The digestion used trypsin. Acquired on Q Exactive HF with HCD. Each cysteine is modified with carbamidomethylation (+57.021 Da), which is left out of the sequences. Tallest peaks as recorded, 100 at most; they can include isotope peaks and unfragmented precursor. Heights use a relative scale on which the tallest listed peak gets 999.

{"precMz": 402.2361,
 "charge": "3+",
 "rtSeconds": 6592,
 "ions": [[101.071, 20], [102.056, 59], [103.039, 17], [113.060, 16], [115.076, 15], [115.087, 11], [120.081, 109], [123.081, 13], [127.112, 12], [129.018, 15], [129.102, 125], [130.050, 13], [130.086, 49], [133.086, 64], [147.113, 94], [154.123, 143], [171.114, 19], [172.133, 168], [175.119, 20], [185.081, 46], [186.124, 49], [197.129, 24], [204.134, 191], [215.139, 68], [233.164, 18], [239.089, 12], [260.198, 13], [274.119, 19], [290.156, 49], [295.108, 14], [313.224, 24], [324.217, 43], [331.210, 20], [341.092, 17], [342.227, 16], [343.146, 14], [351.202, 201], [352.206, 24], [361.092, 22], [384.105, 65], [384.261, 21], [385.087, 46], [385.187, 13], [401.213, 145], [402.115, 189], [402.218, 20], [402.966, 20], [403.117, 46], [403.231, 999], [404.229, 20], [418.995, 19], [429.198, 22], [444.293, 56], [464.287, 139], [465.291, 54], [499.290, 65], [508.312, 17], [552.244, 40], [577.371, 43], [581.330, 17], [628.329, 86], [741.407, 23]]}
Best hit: KALADELLFGK (very high, 99%)
Modifications: none
Monoisotopic mass: 1203.6863 Da
Intensity explained: 34%
Residues whose order the peaks leave open: K1-L3
Fragment ions: 102.06 = imm. E | 120.08 = imm. F | 129.10 = y(1)-H2O | 130.09 = y(1)-NH3 | 147.11 = y(1) | 186.12 = y(2)-H2O | 204.13 = y(2) | 313.22 = b(3) | 351.20 = y(3) | 352.21 = y(3) M+1 | 384.26 = b(4) | 429.20 = LADE internal | 464.29 = y(4) | 465.29 = y(4) M+1 | 499.29 = b(5) | 577.37 = y(5) | 628.33 = b(6) | 741.41 = b(7)